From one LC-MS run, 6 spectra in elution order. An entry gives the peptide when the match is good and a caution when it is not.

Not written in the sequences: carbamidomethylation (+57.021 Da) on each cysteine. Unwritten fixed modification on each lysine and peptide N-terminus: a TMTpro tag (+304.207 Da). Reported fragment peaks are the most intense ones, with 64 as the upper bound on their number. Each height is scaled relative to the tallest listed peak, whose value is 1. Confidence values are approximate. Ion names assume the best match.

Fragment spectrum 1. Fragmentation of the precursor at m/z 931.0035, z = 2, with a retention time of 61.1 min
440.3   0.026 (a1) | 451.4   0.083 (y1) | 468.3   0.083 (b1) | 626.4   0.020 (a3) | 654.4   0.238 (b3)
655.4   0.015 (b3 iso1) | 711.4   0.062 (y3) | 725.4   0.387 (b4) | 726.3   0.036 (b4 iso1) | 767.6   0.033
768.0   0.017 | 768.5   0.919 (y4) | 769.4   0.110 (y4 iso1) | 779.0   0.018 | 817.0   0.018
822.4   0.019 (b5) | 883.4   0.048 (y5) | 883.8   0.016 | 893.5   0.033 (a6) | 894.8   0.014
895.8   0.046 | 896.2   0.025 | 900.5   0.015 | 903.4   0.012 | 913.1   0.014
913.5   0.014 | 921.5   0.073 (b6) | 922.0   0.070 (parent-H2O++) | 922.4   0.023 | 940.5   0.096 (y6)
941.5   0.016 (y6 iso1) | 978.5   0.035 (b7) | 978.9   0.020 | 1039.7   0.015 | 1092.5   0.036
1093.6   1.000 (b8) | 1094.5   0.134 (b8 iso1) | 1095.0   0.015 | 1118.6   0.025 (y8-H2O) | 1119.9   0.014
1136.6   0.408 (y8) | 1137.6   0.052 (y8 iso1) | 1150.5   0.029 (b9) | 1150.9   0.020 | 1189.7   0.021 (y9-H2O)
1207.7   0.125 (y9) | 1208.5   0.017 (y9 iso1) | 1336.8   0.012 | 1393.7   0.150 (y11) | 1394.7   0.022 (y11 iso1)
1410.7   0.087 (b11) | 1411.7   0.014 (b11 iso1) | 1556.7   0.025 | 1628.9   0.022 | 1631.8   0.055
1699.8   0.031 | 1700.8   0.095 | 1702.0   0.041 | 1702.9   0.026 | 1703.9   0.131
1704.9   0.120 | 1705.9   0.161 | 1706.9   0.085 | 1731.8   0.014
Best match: YGEAPVGN[Deamidated]GPYK [secure, 99%]

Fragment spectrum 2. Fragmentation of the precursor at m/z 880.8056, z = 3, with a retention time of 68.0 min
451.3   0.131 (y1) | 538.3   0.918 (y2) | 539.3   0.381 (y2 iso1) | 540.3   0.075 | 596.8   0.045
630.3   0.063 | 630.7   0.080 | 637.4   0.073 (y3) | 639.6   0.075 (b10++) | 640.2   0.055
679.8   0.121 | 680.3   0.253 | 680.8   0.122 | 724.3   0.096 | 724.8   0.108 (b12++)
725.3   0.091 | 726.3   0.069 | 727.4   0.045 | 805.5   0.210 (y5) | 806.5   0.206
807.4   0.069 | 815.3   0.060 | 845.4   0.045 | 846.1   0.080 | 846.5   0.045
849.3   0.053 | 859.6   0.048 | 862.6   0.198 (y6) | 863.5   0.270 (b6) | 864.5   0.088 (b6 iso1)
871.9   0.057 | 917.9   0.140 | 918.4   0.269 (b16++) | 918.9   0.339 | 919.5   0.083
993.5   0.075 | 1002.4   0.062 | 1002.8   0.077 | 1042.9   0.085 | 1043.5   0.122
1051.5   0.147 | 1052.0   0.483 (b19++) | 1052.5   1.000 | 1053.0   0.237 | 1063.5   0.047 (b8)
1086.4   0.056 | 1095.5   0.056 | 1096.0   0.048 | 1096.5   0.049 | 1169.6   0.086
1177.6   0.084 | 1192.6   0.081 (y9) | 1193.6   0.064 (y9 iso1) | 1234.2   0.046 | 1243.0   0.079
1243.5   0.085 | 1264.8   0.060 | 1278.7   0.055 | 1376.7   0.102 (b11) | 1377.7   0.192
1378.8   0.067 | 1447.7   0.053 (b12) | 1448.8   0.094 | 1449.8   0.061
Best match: EDLGSGAELTVASDQGPAVSK via the M+1 peak [favoured, 75%] or EDLGSGAELTVASDQ[Deamidated]GPAVSK [outside chance, 20%]

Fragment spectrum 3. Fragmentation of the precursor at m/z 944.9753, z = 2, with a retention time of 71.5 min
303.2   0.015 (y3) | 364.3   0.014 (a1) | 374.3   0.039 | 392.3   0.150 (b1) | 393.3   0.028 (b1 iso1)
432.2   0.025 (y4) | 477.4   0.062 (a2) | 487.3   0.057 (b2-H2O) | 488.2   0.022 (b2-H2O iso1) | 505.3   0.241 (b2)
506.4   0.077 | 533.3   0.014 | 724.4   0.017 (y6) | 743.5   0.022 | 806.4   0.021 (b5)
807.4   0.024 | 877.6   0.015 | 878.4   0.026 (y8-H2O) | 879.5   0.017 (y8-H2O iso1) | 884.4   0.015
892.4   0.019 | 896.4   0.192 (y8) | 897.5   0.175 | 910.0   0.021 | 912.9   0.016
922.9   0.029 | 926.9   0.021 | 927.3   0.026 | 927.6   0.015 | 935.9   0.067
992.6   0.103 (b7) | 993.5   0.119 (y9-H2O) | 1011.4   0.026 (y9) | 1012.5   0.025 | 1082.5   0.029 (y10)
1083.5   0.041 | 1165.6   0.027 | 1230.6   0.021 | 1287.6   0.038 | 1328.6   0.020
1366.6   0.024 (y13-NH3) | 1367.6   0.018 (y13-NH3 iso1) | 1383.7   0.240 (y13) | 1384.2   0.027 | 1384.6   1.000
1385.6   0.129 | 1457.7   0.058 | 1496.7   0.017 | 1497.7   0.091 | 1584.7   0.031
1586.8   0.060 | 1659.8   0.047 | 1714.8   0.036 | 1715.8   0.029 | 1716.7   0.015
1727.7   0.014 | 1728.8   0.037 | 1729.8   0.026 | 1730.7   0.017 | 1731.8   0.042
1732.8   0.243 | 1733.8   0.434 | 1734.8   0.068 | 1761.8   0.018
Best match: SIPGFADTAYEEGAR via the M+1 peak [secure, 99%]

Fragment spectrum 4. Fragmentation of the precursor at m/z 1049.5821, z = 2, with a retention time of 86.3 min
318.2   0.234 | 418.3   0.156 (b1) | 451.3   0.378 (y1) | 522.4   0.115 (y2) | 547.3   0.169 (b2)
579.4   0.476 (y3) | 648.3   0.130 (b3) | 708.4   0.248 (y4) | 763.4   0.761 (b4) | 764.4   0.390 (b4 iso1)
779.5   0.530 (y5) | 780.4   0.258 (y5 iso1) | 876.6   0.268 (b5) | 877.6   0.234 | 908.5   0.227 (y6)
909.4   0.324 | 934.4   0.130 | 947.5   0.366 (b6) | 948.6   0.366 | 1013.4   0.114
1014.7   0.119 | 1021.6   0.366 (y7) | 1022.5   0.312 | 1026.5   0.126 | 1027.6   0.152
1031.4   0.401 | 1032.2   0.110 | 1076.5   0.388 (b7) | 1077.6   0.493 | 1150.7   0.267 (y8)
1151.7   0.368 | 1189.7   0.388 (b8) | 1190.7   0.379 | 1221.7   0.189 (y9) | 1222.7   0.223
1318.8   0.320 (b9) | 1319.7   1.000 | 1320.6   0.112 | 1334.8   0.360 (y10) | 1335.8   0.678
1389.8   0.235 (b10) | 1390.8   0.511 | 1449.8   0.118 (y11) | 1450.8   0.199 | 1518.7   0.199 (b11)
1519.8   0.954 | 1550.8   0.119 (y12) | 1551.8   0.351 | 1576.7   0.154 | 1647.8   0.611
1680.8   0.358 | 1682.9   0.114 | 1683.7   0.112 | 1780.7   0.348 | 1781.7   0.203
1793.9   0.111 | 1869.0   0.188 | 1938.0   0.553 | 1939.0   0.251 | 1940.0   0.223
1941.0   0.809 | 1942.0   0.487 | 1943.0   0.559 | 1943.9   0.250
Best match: LETDLAELEAEGAK via the M+1 peak [secure, 99%]

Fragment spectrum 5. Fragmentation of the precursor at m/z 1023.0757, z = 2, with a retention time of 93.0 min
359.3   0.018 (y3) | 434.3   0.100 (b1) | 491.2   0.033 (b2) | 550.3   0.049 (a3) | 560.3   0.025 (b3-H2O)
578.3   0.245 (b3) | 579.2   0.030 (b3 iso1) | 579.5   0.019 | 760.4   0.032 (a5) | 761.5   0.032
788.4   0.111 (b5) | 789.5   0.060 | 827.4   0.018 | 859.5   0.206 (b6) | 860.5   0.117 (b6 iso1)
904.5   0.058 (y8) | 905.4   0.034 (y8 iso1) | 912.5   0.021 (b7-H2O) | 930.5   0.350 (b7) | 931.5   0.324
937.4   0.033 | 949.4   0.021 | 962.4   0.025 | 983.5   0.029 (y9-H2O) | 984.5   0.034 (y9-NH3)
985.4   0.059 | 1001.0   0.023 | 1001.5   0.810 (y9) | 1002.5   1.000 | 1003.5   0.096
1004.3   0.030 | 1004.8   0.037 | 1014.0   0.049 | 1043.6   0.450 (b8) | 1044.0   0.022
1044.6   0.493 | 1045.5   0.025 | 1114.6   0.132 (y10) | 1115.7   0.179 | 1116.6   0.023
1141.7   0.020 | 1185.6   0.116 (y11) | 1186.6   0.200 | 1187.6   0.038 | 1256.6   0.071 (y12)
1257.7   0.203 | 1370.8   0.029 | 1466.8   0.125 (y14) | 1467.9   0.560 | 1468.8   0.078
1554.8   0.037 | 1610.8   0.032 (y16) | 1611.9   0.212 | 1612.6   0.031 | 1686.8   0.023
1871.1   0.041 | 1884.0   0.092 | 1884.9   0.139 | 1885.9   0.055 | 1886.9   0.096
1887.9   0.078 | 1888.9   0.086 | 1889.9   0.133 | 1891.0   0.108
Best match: EGSPLAALPPATFEALR via the M+1 peak [secure, 99%]

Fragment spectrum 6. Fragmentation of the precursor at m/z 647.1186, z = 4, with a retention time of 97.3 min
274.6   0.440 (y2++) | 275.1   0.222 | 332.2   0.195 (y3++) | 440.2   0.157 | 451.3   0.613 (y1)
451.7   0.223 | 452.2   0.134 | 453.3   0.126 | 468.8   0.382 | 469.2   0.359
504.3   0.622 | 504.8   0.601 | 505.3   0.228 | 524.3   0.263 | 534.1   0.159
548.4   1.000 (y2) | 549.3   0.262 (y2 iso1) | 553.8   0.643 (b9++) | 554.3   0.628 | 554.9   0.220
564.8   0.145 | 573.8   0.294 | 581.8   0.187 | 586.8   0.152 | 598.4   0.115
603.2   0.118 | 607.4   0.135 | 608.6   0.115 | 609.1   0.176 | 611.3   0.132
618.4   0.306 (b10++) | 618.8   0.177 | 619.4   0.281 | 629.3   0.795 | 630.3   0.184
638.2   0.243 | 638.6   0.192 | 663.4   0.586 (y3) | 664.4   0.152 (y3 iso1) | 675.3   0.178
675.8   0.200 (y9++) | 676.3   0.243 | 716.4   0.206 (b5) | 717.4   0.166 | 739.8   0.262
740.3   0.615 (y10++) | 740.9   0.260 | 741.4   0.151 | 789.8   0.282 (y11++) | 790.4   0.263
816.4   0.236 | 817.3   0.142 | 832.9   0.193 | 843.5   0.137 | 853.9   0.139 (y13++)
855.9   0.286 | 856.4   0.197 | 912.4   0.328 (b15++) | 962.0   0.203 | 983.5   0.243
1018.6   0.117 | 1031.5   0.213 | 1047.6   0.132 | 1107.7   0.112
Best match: LAGLGYGAVEPYDVLVDPK via the M+1 peak [probable, 90%]

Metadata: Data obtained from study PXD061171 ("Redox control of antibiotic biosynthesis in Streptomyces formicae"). This sample is of Streptomyces formicae origin. Sample details: material: whole-cell biomass; medium: SFM agar; time: 5 days growth. The protease used was trypsin. Precursors were fragmented using CID; instrument: Orbitrap Eclipse. MS2 resolution: low (0.5 m/z tolerance).